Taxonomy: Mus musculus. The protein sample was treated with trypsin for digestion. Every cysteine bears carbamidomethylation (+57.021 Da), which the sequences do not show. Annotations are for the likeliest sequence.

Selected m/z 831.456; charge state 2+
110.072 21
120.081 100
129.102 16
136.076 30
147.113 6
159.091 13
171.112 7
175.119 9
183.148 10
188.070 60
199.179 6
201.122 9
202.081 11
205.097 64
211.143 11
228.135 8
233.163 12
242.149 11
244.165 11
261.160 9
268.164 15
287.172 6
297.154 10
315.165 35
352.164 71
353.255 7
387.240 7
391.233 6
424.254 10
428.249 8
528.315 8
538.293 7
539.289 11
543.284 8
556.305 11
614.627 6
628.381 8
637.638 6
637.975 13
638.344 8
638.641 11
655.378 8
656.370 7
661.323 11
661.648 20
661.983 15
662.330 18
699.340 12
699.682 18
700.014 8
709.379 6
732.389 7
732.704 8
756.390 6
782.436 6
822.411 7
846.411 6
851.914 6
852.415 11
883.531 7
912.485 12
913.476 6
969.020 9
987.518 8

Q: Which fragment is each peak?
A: immonium F = 120.081 | immonium W = 159.091 | int LG = 171.112 | int PL-CO = 183.148 | int SL = 201.122 | b2 = 202.081 | y1 = 205.097 | int PL = 211.143 | int GAV = 228.135 | int IF-CO = 233.163 | int LGA = 242.149 | int IF = 261.160 | int GPL = 268.164 | a3 = 287.172 | b3-H2O = 297.154 | b3 = 315.165 | y2 = 352.164 | b4 = 428.249 | a6 = 528.315 | b6-H2O = 538.293 | b6-NH3 = 539.289 | b6 = 556.305 | b7-NH3 = 638.344 | b7 = 655.378 | b8-NH3 = 709.379 | b10-H2O = 912.485 | b10-NH3 = 913.476 | b11 = 987.518

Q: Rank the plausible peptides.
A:
1) NSLLGAVAGFGPLIFW [confident]

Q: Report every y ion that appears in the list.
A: y1 and y2.

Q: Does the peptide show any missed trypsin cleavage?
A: There are none.